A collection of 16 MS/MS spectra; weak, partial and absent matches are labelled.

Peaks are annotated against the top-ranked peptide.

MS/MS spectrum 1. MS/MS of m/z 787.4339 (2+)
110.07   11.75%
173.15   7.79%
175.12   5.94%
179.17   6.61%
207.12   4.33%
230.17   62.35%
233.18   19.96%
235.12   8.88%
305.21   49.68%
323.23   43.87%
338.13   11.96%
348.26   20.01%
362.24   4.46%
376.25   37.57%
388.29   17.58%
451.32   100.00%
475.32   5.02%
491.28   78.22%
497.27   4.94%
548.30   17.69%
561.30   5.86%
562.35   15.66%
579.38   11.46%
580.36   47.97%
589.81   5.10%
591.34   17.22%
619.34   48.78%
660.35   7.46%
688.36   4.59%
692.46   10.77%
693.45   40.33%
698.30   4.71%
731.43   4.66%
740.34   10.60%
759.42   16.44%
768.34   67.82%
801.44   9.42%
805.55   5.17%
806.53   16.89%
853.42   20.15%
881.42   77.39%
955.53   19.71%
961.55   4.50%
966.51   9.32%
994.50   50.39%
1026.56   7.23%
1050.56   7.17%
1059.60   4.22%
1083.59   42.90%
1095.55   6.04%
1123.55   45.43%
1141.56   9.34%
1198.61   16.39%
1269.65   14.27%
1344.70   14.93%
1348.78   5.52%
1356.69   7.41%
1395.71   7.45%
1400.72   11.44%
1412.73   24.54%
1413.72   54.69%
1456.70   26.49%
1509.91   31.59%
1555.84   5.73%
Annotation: 305.21 whole tag | 348.26 a1 | 376.25 b1 | 451.32 y1 | 491.28 b2 | 548.30 b3 | 562.35 y2-H2O | 580.36 y2 | 591.34 a4 | 619.34 b4 | 693.45 y3 | 740.34 a5 | 768.34 b5 | 806.53 y4 | 853.42 a6 | 881.42 b6 | 955.53 y5 | 966.51 a7 | 994.50 b7 | 1026.56 y6 | 1083.59 y7 | 1095.55 a8 | 1123.55 b8 | 1198.61 y8
Candidates:
#1 [+304.2071]-ADGAC[+45.9877]LLEK[+304.2071] | 90%

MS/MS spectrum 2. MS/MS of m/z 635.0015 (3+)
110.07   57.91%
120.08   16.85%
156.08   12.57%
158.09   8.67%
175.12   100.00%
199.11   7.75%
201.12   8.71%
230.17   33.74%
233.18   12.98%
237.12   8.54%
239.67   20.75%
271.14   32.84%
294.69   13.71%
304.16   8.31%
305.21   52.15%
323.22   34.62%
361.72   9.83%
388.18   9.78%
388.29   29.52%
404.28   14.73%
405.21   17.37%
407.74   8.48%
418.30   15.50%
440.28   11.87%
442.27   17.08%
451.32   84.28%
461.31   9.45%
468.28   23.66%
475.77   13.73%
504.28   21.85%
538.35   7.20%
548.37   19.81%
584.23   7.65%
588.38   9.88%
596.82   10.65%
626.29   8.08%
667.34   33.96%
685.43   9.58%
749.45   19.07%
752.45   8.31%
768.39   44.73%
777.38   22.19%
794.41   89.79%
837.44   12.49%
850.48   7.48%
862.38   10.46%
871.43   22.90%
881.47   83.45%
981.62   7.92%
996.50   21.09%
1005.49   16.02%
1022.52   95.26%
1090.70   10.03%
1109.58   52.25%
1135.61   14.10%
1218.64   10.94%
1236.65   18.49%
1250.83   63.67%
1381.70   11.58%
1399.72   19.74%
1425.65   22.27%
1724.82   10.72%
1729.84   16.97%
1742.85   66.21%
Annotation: 158.09 y1-NH3 | 175.12 y1 | 201.12 internal-VT | 304.16 y2 | 305.21 whole tag | 388.18 y3-NH3 | 405.21 y3 | 504.28 y4 | 667.34 y5 | 768.39 y6 | 777.38 b3-NH3 | 794.41 b3 | 881.47 y7 | 996.50 y8 | 1005.49 b5-NH3 | 1022.52 b5 | 1109.58 y9 | 1135.61 b6 | 1218.64 b7-H2O | 1236.65 b7 | 1381.70 b8-H2O | 1399.72 b8 | 1425.65 y11-NH3
Candidates:
#1 [TMTpro]-RW[Dioxidation]DLDLTYVTER | 90%
Bond coverage: 9 of 11

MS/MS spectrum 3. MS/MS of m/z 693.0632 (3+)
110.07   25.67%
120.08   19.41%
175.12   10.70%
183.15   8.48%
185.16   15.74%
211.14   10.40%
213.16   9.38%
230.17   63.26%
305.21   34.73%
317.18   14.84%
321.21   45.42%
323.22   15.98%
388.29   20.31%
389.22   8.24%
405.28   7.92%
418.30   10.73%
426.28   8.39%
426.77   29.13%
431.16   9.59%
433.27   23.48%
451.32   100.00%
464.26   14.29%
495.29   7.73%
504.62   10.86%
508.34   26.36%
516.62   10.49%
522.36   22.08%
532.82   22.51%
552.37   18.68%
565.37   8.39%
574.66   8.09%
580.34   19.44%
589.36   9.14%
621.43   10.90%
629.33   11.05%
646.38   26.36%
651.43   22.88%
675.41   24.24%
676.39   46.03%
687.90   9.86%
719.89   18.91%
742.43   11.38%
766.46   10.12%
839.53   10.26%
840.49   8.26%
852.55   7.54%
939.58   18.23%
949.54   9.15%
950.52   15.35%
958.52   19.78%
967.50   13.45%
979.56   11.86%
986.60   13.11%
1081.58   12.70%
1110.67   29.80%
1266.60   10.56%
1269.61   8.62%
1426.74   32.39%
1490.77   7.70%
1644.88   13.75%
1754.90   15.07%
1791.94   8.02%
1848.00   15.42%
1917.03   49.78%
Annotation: 120.08 imm F | 305.21 whole tag | 405.28 a1 | 431.16 internal-PW[Dioxidation]D | 433.27 b1 | 451.32 y1 | 552.37 y2 | 580.34 b2 | 651.43 y3 | 675.41 b3-H2O | 676.39 b3-NH3 | 766.46 y4 | 840.49 b4 | 967.50 y5-NH3 | 979.56 b5-NH3 | 1081.58 y6 | 1426.74 b8
Candidates:
#1 [TMTpro]-QFLFRPW[Dioxidation]DVTK[TMTpro] | 90%
Bond coverage: 8 of 10

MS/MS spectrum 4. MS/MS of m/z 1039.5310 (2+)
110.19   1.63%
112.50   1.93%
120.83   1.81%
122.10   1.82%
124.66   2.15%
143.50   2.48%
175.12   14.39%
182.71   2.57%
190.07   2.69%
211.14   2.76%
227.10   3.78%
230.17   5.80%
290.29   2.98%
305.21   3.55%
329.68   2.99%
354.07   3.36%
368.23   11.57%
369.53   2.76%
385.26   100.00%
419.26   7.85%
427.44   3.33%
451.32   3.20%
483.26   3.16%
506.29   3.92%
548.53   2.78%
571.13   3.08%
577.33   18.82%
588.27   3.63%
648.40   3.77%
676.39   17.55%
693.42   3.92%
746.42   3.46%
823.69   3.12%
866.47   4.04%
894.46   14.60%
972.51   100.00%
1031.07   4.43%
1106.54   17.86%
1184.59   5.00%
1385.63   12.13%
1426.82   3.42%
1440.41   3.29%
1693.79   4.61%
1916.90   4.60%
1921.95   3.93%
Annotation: 175.12 y1 | 211.14 internal-PL | 227.10 internal-PE | 305.21 whole tag | 368.23 y3-NH3 | 385.26 y3 | 419.26 b1 | 483.26 y4-NH3 | 506.29 b2 | 577.33 b3 | 588.27 internal-PEVFD | 648.40 a4 | 676.39 b4 | 746.42 y6 | 866.47 a5 | 894.46 b5 | 972.51 y8 | 1106.54 b7 | 1184.59 y10 | 1385.63 y11-NH3 | 1693.79 b12
Candidates:
#1 [TMTpro]-NSAVW[Dioxidation]PDPEVFDPLR | 90%
Bond coverage: 9 of 14

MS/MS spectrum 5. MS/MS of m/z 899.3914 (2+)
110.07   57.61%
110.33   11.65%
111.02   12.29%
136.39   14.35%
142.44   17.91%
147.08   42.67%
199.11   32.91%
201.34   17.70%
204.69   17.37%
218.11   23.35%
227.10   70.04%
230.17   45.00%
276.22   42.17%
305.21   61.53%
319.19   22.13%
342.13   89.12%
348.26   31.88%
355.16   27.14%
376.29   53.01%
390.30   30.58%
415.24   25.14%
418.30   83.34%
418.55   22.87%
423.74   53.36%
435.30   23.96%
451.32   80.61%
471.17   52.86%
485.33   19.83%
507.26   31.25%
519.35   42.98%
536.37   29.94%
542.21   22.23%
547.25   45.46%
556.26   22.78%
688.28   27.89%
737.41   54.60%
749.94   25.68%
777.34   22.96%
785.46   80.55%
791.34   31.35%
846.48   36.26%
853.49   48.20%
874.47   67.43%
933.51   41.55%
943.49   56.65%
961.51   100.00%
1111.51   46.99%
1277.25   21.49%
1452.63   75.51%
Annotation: 110.07 imm H | 147.08 y1 | 218.11 y2 | 305.21 whole tag | 342.13 internal-PED | 390.30 a1 | 418.30 b1 | 471.17 internal-PEDE | 519.35 b2 | 542.21 internal-PEDEA | 688.28 y6 | 737.41 b3 | 846.48 a4 | 874.47 b4 | 933.51 a5 | 943.49 b5-H2O | 961.51 b5
Candidates:
#1 [+304.2071]-LTW[+31.9898]HSC[+45.9877]PEDEAQ | 40%

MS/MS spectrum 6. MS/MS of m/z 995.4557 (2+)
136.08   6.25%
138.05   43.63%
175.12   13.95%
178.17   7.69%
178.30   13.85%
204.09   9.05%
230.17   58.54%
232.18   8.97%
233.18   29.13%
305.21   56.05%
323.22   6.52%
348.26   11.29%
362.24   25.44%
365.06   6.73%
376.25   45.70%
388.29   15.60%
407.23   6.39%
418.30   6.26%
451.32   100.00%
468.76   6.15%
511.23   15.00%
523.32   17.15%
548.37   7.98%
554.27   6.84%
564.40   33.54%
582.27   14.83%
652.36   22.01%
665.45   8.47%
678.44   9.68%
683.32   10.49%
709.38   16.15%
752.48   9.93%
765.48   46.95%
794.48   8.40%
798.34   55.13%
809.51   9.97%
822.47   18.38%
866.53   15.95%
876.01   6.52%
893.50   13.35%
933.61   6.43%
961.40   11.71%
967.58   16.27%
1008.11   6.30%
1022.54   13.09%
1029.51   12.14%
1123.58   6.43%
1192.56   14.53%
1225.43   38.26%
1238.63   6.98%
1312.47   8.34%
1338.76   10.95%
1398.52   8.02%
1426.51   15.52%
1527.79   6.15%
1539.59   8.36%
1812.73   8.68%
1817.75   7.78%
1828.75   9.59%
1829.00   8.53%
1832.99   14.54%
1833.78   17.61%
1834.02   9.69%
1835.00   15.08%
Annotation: 136.08 imm Y | 305.21 whole tag | 362.24 b1 | 451.32 y1 | 511.23 b2 | 554.27 a3 | 564.40 y2 | 582.27 b3 | 678.44 y3 | 683.32 b4 | 765.48 y4 | 798.34 b5 | 961.40 b6 | 1029.51 y6 | 1192.56 y7 | 1225.43 b8 | 1312.47 b9 | 1426.51 b10 | 1539.59 b11
Candidates:
#1 [+304.2071]-GC[+45.9877]ATDYC[+45.9877]N[+0.9840]SNLK[+304.2071] | 90%

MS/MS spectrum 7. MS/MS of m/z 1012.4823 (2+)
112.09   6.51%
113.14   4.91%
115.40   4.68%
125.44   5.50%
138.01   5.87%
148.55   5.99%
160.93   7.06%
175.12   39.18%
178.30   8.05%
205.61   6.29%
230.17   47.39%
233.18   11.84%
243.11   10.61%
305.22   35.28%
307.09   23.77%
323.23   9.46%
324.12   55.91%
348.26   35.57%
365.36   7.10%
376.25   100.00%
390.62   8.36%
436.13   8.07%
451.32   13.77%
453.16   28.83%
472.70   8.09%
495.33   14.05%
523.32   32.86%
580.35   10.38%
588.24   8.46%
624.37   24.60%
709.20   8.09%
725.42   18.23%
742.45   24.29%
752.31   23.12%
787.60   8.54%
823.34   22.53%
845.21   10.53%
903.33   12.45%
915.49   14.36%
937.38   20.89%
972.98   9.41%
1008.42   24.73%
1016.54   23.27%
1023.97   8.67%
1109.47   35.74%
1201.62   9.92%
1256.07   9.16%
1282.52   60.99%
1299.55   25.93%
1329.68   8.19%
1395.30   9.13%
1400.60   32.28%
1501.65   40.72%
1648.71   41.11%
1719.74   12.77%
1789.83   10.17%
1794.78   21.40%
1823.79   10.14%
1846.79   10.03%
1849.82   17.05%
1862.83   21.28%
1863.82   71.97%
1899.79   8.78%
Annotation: 112.09 imm R-NH3 | 175.12 y1 | 243.11 internal-NAG | 305.22 whole tag | 307.09 y2-NH3 | 324.12 y2 | 348.26 a1 | 376.25 b1 | 436.13 y3-NH3 | 453.16 y3 | 495.33 a2 | 523.32 b2 | 624.37 b3 | 725.42 b4 | 752.31 y6 | 823.34 y7 | 915.49 b5 | 937.38 y8 | 1008.42 y9 | 1016.54 b6 | 1109.47 y10 | 1201.62 b8 | 1282.52 y11-NH3 | 1299.55 y11 | 1329.68 b10 | 1400.60 y12 | 1501.65 y13 | 1648.71 y14
Candidates:
#1 [+304.2071]-AFTTW[+3.9949]TANAGIEEC[+45.9877]R | 40%

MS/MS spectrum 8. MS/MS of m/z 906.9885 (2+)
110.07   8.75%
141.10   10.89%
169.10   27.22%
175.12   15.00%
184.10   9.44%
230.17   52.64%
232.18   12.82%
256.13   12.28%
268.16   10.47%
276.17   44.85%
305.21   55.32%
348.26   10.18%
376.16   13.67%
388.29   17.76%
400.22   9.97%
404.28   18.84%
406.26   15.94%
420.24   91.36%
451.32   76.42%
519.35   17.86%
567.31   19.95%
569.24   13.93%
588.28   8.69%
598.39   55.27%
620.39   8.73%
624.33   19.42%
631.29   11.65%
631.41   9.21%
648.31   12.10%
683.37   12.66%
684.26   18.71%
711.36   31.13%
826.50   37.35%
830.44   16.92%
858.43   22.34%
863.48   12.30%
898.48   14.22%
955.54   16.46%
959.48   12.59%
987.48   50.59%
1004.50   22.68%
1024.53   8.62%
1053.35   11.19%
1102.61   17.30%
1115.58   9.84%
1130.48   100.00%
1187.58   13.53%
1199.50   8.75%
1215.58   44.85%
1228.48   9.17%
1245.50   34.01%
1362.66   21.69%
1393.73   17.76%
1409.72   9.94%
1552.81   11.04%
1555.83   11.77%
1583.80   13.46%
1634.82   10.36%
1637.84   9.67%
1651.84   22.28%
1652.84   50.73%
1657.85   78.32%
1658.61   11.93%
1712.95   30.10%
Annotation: 305.21 whole tag | 420.24 b1 | 451.32 y1 | 567.31 b2 | 598.39 y2 | 624.33 b3 | 683.37 a4 | 711.36 b4 | 826.50 y3 | 830.44 a5 | 858.43 b5 | 955.54 y4 | 959.48 a6 | 987.48 b6 | 1102.61 y5 | 1187.58 a7 | 1215.58 b7 | 1362.66 b8 | 1393.73 y8
Candidates:
#1 [TMTpro]-DFGSFEK[Succinyl]FK[TMTpro] | 90%
Bond coverage: 8 of 8

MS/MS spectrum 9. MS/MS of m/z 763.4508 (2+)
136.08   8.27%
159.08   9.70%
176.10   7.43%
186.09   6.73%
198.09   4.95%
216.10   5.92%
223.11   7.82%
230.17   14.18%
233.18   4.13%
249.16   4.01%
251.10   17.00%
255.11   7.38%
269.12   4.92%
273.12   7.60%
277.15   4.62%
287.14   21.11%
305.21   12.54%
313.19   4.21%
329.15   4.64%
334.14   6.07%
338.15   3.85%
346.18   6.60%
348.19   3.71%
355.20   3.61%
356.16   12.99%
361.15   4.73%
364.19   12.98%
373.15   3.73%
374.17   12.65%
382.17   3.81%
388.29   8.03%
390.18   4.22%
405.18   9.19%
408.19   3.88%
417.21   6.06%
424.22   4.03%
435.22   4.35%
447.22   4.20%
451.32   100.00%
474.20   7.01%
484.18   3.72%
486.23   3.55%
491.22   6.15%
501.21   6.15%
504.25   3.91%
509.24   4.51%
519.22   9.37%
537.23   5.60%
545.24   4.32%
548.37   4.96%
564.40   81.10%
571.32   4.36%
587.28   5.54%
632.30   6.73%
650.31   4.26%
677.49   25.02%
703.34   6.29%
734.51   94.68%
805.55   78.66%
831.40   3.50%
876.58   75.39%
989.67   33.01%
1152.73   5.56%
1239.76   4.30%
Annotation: 136.08 imm Y | 159.08 b2 | 186.09 internal-GQ | 198.09 internal-QS-H2O | 216.10 internal-QS | 223.11 internal-SY-CO | 249.16 internal-YL-CO | 251.10 internal-SY | 255.11 internal-GQS-H2O | 269.12 b3-H2O | 273.12 internal-GQS | 277.15 internal-YL | 287.14 b3 | 305.21 whole tag | 313.19 internal-LAAG | 346.18 internal-SYL-H2O | 348.19 internal-YLA | 356.16 b4-H2O | 364.19 internal-SYL | 374.17 b4 | 435.22 internal-SYLA | 451.32 y1 | 509.24 a5 | 519.22 b5-H2O | 537.23 b5 | 564.40 y2 | 632.30 b6-H2O | 650.31 b6 | 677.49 y3 | 703.34 b7-H2O | 734.51 y4 | 805.55 y5 | 831.40 b9-H2O | 876.58 y6 | 989.67 y7 | 1152.73 y8 | 1239.76 y9
Candidates:
#1 TGQSYLAAGLLK[TMTpro] | 99%
Bond coverage: 10 of 11

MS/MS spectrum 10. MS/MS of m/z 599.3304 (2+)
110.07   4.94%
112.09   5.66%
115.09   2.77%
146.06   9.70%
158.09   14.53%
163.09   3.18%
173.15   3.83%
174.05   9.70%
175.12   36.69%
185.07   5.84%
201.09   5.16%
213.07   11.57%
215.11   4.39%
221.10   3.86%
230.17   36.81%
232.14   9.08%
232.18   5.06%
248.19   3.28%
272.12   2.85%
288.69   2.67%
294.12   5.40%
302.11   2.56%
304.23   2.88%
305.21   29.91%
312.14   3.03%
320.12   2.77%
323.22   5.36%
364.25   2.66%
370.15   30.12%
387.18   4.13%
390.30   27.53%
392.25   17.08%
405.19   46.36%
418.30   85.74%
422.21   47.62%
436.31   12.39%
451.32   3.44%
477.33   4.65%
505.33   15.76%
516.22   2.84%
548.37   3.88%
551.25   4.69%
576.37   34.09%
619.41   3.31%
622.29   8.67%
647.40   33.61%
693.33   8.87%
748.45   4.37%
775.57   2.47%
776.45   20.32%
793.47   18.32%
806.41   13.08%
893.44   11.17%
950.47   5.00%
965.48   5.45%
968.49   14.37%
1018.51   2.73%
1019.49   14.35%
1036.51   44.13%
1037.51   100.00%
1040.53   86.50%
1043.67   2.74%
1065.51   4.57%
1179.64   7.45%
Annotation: 112.09 imm R-NH3 | 158.09 y1-NH3 | 175.12 y1 | 215.11 y2-NH3 | 232.14 y2 | 272.12 internal-AAE | 305.21 whole tag | 364.25 a1 | 392.25 b1 | 405.19 y3-NH3 | 422.21 y3 | 477.33 a2 | 505.33 b2 | 548.37 a3 | 551.25 y4 | 576.37 b3 | 619.41 a4 | 622.29 y5 | 647.40 b4 | 693.33 y6 | 748.45 a5 | 776.45 b5 | 806.41 y7
Candidates:
#1 [TMTpro]-SLAAEW[Trp->Kynurenin]GR | 90%
Bond coverage: 7 of 7

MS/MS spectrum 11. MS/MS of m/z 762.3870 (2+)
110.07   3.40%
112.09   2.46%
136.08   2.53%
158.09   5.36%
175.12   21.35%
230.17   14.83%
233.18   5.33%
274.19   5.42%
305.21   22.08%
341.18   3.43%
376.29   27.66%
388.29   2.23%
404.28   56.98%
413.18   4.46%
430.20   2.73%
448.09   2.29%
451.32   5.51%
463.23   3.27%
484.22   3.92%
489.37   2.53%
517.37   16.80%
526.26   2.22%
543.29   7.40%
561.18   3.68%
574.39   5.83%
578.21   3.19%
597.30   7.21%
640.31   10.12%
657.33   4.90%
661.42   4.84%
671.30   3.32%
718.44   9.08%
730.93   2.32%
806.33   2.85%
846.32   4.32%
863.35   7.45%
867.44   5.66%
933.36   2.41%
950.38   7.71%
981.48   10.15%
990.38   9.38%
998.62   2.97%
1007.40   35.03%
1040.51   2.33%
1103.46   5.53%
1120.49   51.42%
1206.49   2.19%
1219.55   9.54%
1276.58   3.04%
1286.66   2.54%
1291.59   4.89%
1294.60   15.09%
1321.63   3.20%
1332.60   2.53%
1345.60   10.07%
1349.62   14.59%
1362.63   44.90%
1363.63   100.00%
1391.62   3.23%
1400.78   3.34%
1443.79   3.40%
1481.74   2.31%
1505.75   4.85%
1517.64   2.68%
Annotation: 112.09 imm R-NH3 | 158.09 y1-NH3 | 175.12 y1 | 305.21 whole tag | 376.29 a1 | 404.28 b1 | 413.18 y4-NH3 | 430.20 y4 | 489.37 a2 | 517.37 b2 | 526.26 y5-NH3 | 543.29 y5 | 574.39 b3 | 640.31 y6-NH3 | 657.33 y6 | 661.42 b4 | 718.44 b5 | 806.33 y7 | 846.32 y8-NH3 | 863.35 y8 | 867.44 b6 | 933.36 y9-NH3 | 950.38 y9 | 981.48 b7 | 990.38 y10-NH3 | 1007.40 y10 | 1103.46 y11-NH3 | 1120.49 y11
Candidates:
#1 [+304.2071]-VIGSGC[+45.9877]NLD[-18.0106]SAR | 35%

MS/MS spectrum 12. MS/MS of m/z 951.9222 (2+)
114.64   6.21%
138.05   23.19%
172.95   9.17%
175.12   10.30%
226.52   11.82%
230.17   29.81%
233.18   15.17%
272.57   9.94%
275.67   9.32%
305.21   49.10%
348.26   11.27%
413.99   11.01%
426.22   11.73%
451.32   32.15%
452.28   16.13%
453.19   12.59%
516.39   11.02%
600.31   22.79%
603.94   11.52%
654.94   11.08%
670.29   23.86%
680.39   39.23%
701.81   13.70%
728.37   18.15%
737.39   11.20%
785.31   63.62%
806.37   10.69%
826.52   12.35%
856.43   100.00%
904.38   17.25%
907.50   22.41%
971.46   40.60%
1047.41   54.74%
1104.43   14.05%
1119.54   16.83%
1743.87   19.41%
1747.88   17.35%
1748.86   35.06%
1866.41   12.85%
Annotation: 305.21 whole tag | 426.22 a1 | 451.32 y1 | 600.31 y2 | 670.29 b3 | 728.37 y3 | 785.31 b4 | 856.43 y5 | 971.46 y6 | 1047.41 b6 | 1104.43 b7
Candidates:
#1 [+304.2071]-C[+45.9877]TDDFN[+0.9840]GAQC[+45.9877]K[+304.2071] | 90%

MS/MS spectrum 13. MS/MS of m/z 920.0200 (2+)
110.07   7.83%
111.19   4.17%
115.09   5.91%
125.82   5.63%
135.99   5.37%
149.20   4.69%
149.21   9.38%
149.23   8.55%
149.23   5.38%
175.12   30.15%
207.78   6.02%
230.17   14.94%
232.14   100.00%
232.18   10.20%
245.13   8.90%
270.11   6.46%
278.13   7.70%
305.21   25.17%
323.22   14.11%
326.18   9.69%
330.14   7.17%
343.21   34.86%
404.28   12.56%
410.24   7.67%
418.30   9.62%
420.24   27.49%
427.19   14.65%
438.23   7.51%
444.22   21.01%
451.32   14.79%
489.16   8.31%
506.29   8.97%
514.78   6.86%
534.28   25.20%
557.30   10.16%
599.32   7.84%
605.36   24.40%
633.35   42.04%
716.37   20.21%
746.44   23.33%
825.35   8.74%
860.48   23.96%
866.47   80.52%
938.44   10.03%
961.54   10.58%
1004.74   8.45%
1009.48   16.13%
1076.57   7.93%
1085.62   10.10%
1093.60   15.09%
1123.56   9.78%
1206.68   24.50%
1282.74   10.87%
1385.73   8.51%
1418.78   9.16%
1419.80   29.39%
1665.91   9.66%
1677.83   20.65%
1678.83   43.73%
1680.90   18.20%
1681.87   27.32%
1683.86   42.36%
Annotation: 175.12 y1 | 232.14 y2 | 270.11 internal-PDG | 305.21 whole tag | 330.14 y3-NH3 | 420.24 b1 | 427.19 y4-NH3 | 438.23 internal-NLE[Dehydrated]V | 444.22 y4 | 506.29 a2 | 534.28 b2 | 557.30 y5 | 605.36 a3 | 633.35 b3 | 746.44 b4 | 860.48 b5 | 866.47 y8 | 961.54 y9-H2O | 1076.57 y10-NH3 | 1093.60 y10 | 1206.68 y11 | 1282.74 b9 | 1419.80 y13
Candidates:
#1 [TMTpro]-DNVINLE[Dehydrated]VVLPDGR | 85%
Bond coverage: 10 of 13

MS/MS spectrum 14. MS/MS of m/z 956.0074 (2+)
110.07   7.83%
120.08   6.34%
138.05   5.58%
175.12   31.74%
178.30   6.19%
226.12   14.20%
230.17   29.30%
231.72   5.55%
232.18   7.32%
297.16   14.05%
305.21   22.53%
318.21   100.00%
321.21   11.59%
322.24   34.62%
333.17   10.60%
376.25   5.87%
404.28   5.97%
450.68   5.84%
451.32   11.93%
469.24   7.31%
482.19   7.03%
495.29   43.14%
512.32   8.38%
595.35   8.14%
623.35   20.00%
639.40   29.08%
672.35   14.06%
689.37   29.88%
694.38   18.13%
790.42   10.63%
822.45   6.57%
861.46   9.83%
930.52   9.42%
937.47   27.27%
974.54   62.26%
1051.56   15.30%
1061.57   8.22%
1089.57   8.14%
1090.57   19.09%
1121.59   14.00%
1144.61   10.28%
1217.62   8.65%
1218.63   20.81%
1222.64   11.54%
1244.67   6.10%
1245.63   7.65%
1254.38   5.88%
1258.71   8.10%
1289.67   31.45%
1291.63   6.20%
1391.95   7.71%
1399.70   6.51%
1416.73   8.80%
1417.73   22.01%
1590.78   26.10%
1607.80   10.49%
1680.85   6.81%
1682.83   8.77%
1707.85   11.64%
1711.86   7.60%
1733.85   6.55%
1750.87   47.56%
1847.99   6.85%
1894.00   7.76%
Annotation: 120.08 imm F | 175.12 y1 | 297.16 internal-PQA | 305.21 whole tag | 495.29 b1 | 595.35 a2 | 623.35 b2 | 672.35 y6-NH3 | 689.37 y6 | 694.38 b3 | 790.42 y7 | 822.45 b4 | 861.46 y8 | 937.47 b5 | 974.54 y9 | 1089.57 y10 | 1121.59 b7 | 1217.62 y11 | 1222.64 b8 | 1399.70 y13-NH3 | 1416.73 y13
Candidates:
#1 [TMTpro]-W[Trp->Kynurenin]QAQDLATPQAFAR | 90%
Bond coverage: 9 of 13

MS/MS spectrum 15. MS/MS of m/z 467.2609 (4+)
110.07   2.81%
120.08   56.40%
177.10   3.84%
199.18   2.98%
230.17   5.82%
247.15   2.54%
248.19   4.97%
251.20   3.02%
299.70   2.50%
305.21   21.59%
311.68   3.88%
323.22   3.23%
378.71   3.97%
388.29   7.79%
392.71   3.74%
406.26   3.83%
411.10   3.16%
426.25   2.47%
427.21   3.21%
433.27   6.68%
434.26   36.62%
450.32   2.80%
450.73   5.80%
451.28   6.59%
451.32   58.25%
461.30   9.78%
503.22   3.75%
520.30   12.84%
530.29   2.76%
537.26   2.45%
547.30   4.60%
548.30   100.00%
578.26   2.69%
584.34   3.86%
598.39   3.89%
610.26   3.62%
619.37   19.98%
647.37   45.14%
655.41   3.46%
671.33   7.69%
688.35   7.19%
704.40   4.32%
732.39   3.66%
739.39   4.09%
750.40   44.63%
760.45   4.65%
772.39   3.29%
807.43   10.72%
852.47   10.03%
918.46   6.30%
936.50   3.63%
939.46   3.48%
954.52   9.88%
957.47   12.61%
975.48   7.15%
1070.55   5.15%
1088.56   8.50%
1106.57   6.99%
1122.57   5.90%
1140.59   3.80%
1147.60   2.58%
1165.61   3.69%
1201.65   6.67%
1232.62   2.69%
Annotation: 120.08 imm F | 299.70 y2(2+) | 305.21 whole tag | 406.26 a1 | 434.26 b1 | 451.32 y1 | 520.30 a2 | 530.29 b2-H2O | 548.30 b2 | 598.39 y2 | 619.37 a3 | 647.37 b3 | 655.41 y3 | 760.45 b4 | 918.46 y6-H2O | 975.48 y7-H2O | 1088.56 y8-H2O | 1106.57 y8 | 1122.57 b8-H2O | 1140.59 b8 | 1201.65 y9-H2O
Candidates:
#1 [TMTpro]-ENVLIGEGAGFK[TMTpro] + an aluminium ion in place of three protons (+23.958 Da) (site open) | 90%

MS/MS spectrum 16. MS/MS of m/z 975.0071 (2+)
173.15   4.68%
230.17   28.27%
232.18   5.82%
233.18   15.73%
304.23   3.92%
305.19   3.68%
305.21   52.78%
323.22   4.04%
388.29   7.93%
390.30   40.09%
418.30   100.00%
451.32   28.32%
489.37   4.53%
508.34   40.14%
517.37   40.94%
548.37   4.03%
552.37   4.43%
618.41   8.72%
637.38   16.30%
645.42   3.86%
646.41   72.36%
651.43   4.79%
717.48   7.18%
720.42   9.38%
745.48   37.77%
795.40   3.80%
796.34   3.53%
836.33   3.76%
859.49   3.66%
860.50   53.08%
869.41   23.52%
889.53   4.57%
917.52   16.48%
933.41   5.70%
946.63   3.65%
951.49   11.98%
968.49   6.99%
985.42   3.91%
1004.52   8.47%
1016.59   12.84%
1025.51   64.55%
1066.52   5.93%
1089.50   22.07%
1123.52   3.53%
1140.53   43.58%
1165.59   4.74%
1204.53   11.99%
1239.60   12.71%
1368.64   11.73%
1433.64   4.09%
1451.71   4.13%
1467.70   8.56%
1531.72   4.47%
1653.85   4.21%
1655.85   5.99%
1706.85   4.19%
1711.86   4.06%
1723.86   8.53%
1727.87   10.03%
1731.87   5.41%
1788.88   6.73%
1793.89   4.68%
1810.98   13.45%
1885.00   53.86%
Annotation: 305.21 whole tag | 390.30 a1 | 418.30 b1 | 451.32 y1 | 489.37 a2 | 508.34 y2 | 517.37 b2 | 618.41 a3 | 637.38 y3 | 646.41 b3 | 717.48 a4 | 720.42 y4-CH4SO | 745.48 b4 | 860.50 b5 | 869.41 y5-CH4SO | 889.53 a6 | 917.52 b6 | 933.41 y5 | 968.49 y6-CH4SO | 1016.59 b7 | 1025.51 y7-CH4SO | 1089.50 y7 | 1140.53 y8-CH4SO | 1165.59 b8 | 1204.53 y8 | 1239.60 y9-CH4SO | 1368.64 y10-CH4SO | 1467.70 y11-CH4SO | 1531.72 y11
Candidates:
#1 [+304.2071]-IVEVN[+0.9840]GVC[+45.9877]M[+15.9949]EGK[+304.2071] | 90%

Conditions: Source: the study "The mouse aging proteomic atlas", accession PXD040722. Sampled organism(s): Mus musculus. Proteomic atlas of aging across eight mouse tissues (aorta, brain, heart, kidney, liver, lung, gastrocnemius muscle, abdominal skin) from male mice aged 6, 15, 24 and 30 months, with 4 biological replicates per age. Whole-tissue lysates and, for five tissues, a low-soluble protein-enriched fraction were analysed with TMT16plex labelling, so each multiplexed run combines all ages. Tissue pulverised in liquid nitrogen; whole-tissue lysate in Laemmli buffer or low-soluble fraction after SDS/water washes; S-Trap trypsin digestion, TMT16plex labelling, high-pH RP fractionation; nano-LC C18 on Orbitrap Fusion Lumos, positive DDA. Peptides were generated by digestion with trypsin. The experiment used Orbitrap Fusion Lumos as its mass spectrometer.